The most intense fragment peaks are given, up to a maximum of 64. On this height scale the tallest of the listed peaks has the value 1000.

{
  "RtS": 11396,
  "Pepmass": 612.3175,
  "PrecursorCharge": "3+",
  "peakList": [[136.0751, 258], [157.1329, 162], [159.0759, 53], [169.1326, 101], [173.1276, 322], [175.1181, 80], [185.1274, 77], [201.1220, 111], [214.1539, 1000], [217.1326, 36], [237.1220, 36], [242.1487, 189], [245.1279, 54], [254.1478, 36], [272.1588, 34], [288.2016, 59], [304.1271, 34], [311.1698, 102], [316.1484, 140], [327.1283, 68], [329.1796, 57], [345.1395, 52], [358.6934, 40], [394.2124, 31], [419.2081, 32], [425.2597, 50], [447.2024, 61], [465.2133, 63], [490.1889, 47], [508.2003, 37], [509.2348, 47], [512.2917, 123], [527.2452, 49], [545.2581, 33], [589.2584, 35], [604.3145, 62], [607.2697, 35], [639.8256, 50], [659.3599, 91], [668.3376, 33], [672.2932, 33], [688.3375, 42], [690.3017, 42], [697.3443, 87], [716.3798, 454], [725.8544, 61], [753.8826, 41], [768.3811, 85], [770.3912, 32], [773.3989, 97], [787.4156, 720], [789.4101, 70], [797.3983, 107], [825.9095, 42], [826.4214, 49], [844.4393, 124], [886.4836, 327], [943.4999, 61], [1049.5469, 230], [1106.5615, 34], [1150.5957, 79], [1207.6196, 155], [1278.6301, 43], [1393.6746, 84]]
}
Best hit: [Carbamidomethyl]-ALSIDAGTYVAGFSHLR (prob. 65%)
Neutral mass: 1833.931 Da
Identified fragments: immonium Y 136.0751; int. GT 159.0759; int. LS-CO 173.1276; y1 175.1181; int. LS 201.1220; a2 214.1539; b2 242.1487; y2 288.2016; b3-H2O 311.1698; int. SID 316.1484; b3 329.1796; int. DAGT 345.1395; y6++ 358.6934; y7++ 394.2124; y3 425.2597; y4 512.2917; y11++ 604.3145; y12++ 639.8256; y5 659.3599; y13-H2O++ 688.3375; y13++ 697.3443; y6 716.3798; y14++ 753.8826; b8-H2O 768.3811; y7-NH3 770.3912; y7 787.4156; y15++ 797.3983; y8 886.4836; y9 1049.5469; y10 1150.5957; y11 1207.6196; y13 1393.6746

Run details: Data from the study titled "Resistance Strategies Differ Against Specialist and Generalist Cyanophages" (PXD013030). Recorded for this sample: organism: Synechococcus; treatment: cyanophage infection. Proteins were proteolysed with trypsin. Acquisition details: instrument Q Exactive, fragmentation HCD.